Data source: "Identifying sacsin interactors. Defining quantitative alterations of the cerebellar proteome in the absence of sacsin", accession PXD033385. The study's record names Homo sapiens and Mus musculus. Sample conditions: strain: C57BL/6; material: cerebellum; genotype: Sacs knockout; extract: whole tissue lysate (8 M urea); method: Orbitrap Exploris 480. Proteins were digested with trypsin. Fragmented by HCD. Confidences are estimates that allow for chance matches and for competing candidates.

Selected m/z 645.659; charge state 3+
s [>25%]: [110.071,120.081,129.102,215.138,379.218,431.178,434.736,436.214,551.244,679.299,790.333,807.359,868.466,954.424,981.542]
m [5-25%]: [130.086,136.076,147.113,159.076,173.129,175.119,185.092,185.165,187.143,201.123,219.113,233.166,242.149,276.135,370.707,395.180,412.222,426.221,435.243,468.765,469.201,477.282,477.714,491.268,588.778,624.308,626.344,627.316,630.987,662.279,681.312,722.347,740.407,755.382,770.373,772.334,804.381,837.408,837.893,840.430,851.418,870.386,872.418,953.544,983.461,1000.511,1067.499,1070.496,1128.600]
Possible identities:
- IQRDLNQLFQQDSSSR - near certain
Mods: none; Chemical formula: C80H131N27O29; Calculated monoisotopic mass: 1933.9606 Da; Intensity explained: 57%; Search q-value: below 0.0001; Measured neutral mass: 1933.955 Da; Order not shown by the fragments: I1-Q2, R3-N6
Matched peaks:
- 120.08: immonium F
- 175.12: y1
- 242.15: b2
- 276.14: int(FQ)
- 370.71: b6^2
- 395.18: y7-H2O^2
- 426.22: b7-NH3^2
- 434.74: b7^2
- 436.21: y4
- 469.20: y8-NH3^2
- 477.71: y8^2
- 491.27: b8^2
- 551.24: y5
- 662.28: y6-NH3
- 679.30: y6
- 740.41: b6
- 790.33: y7-NH3
- 807.36: y7
- 837.41: b14^2
- 868.47: b7
- 872.42: b15-NH3^2
- 953.54: a8
- 954.42: y8
- 981.54: b8
- 1067.50: y9
- 1128.60: b9